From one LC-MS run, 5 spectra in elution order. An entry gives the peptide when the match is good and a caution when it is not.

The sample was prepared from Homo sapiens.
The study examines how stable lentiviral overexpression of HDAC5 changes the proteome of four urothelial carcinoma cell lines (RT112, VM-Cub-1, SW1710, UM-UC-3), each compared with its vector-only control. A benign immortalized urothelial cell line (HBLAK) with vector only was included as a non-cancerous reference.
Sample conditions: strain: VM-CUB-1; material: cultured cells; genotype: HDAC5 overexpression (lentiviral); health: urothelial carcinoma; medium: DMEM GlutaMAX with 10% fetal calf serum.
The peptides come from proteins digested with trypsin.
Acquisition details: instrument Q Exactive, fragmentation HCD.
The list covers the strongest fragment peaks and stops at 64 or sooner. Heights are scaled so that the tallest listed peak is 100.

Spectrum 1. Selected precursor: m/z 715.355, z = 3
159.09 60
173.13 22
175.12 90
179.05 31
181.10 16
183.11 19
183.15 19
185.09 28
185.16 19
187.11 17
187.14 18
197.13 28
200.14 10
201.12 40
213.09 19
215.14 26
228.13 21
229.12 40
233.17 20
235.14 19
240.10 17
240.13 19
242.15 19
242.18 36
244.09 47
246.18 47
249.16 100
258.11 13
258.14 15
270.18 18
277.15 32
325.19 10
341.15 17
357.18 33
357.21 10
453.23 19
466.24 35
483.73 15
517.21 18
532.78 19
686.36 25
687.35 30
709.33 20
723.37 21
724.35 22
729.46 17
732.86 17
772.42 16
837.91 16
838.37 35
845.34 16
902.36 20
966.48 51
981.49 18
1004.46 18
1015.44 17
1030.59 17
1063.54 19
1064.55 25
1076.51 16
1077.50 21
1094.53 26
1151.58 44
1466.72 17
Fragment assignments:
mz,ion
175.12,y1
466.24,y3
709.33,y5
838.37,y6
483.73,y7++
1094.53,y8
732.86,y11++
453.23,b4
1076.51,y8-H2O
1077.50,y8-NH3
837.91,y13-NH3++
197.13,a2
357.18,internal-LDQ
Proposed peptide: (pyro)-QLLDQVEQIQKEQDYQR
Confidence: very likely

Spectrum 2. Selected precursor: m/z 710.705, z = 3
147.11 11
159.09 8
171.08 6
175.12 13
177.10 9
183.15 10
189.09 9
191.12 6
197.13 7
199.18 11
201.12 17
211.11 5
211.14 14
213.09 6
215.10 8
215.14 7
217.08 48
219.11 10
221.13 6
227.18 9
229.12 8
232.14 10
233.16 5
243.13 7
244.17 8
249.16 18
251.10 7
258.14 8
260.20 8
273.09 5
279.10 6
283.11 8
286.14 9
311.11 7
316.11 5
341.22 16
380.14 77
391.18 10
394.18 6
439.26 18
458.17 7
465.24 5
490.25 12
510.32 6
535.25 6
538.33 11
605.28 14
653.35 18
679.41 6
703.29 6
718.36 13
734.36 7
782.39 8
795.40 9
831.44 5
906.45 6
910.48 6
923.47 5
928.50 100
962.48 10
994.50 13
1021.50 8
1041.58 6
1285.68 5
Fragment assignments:
mz,ion
175.12,y1
1285.68,y10
229.12,b2
286.14,b3
211.11,b2-H2O
201.12,a2
258.14,a3
Proposed peptide: VEGGC(cam)ITKLETFIQEHLR
Confidence: toss-up

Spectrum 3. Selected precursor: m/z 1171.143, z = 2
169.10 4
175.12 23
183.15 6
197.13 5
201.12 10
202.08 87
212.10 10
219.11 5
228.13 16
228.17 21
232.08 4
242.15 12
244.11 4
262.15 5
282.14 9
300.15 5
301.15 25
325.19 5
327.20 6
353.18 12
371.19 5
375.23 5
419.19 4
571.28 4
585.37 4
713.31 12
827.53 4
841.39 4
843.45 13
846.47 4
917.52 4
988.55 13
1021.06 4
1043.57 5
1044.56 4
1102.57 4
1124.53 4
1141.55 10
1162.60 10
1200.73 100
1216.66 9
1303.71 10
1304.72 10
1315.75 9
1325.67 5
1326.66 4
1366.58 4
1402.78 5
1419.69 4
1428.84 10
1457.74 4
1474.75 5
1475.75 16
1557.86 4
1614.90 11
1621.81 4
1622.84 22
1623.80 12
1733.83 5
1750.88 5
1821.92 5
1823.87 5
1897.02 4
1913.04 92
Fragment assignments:
mz,ion
175.12,y1
827.53,y7
1200.73,y10
1315.75,y11
1428.84,y12
1614.90,y14
1913.04,y17
1021.06,y18++
202.08,b2
301.15,b3
1141.55,b11
212.10,internal-PN
228.17,internal-VK
282.14,internal-GEL-H2O
300.15,internal-GEL
Proposed peptide: SNVKPNSGELDPLYVVEVLLR
Confidence: near certain
Probable co-eluting peptide: GWEVVESDLYAMNFNPIISR/2 at m/z 1170.57, with b2 244.11, y2 262.15, y3 375.23, b5 571.28, y5 585.37, y10 1162.60, y11 1325.67

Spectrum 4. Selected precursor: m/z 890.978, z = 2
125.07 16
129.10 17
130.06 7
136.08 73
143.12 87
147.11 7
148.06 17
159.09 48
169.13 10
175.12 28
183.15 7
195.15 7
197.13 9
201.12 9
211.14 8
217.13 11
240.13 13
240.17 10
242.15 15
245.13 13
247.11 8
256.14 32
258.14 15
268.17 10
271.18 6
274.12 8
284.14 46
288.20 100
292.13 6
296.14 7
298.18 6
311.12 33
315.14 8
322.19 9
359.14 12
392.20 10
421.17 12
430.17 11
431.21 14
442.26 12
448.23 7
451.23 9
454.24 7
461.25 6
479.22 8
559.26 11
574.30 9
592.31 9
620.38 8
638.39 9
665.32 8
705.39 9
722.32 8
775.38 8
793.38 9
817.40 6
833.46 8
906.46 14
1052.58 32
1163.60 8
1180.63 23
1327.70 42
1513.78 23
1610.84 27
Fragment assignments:
mz,ion
148.06,y1
311.12,y2
258.14,b2
442.26,b4
638.39,b6
421.17,y3-H2O
240.13,b2-H2O
620.38,b6-H2O
136.08,immonium Y
Proposed peptide: EKLAPVPFFSLLQYE
Confidence: very likely

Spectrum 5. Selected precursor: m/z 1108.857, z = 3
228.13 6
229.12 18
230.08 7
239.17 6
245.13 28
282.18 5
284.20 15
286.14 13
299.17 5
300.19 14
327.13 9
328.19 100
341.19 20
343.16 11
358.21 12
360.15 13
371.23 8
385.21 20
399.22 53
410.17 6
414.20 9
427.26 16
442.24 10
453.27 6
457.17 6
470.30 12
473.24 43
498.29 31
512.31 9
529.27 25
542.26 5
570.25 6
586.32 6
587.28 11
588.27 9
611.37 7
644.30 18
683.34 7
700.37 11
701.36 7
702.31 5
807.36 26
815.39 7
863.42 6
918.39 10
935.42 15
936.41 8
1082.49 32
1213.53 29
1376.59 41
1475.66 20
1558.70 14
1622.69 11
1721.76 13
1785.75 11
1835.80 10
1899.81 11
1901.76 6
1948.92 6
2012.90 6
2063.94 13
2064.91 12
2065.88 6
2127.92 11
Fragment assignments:
mz,ion
341.19,y3
442.24,y4
529.27,y5
644.30,y6
807.36,y7
935.42,y8
1082.49,y9
1213.53,y10
1376.59,y11
1475.66,y12
1622.69,y13
1785.75,y14
1899.81,y15
2012.90,y16
2127.92,y17
328.19,b3
427.26,b4
498.29,b5
611.37,b6
918.39,y8-NH3
1558.70,y13-CH4SO
1721.76,y14-CH4SO
1835.80,y15-CH4SO
300.19,a3
470.30,a5
228.13,internal-IN
229.12,internal-DI
230.08,internal-ND
245.13,internal-PF
284.20,internal-IVA
299.17,internal-AIN
327.13,internal-NDP
343.16,internal-IND
358.21,internal-PFI
360.15,internal-DPF
399.22,internal-DIVA
410.17,internal-YM(ox)V
414.20,internal-AIND
473.24,internal-DPFI
586.32,internal-PFIDL
700.37,internal-PFIDLN
Proposed peptide: VDIVAINDPFIDLNYM(ox)VYMFQYDSTHGK
Confidence: near certain